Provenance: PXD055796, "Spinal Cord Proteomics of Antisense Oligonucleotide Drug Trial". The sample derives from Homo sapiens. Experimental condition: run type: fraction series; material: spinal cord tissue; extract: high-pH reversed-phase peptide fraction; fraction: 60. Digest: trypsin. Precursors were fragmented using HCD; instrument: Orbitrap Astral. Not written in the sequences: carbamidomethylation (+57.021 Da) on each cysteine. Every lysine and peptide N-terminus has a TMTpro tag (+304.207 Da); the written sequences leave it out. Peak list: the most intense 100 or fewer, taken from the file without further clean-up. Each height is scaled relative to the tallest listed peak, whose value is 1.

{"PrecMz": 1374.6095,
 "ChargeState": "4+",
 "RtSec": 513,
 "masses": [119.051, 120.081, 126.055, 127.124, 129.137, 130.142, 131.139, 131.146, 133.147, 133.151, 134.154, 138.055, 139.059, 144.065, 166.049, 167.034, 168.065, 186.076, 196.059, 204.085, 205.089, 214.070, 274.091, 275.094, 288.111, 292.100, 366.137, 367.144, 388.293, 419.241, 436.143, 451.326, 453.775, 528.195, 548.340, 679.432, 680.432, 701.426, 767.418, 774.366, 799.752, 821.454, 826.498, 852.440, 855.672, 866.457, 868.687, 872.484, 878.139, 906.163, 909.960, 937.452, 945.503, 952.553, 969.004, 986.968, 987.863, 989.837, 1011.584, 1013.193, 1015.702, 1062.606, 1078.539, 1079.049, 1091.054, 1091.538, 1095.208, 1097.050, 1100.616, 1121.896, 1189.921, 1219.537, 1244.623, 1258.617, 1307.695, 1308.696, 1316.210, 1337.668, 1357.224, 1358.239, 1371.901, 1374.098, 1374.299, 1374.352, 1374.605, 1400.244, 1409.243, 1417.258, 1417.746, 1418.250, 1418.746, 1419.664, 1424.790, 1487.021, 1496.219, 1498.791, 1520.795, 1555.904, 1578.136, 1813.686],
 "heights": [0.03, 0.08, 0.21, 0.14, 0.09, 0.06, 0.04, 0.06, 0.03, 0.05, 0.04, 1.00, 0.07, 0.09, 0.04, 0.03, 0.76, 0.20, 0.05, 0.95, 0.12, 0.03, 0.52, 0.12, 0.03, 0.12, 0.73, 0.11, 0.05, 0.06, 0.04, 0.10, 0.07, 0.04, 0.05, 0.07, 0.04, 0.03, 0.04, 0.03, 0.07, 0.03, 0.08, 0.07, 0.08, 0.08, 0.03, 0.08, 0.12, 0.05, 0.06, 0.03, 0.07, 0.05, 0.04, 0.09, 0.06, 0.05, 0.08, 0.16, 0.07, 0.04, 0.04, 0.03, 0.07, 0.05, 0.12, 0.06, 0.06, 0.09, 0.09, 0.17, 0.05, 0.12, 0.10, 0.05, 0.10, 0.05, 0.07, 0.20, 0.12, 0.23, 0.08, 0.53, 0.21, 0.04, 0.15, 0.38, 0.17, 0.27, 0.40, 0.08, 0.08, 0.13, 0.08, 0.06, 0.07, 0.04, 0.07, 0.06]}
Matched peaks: 451.326 y1; 679.432 y3; 826.498 y4; 1011.584 y6; 821.454 b4; 1062.606 b6; 548.340 y2-H2O; 138.055 oxonium HexNAc fragment; 144.065 oxonium HexNAc fragment; 168.065 oxonium HexNAc-2H2O; 186.076 oxonium HexNAc-H2O; 204.085 oxonium HexNAc; 366.137 oxonium HexHexNAc; 528.195 oxonium Hex2HexNAc; 1417.258 Y1++; 120.081 F immonium; 127.124 reporter; 129.137 reporter; 130.142 reporter; 131.139 reporter; 131.146 reporter; 133.147 reporter; 133.151 reporter; 134.154 reporter; 139.059 oxonium HexNAc fragment isotope; 205.089 oxonium HexNAc isotope; 367.144 oxonium HexHexNAc isotope; 680.432 y3 isotope
Sequences that fit: {"ELHHLQEQNVSNAFLDK, glycosylated (about 2864 Da of glycan, composition uncertain), taking the precursor as the M+1 isotope peak": 0.90}
Measured neutral mass: 5494.409 Da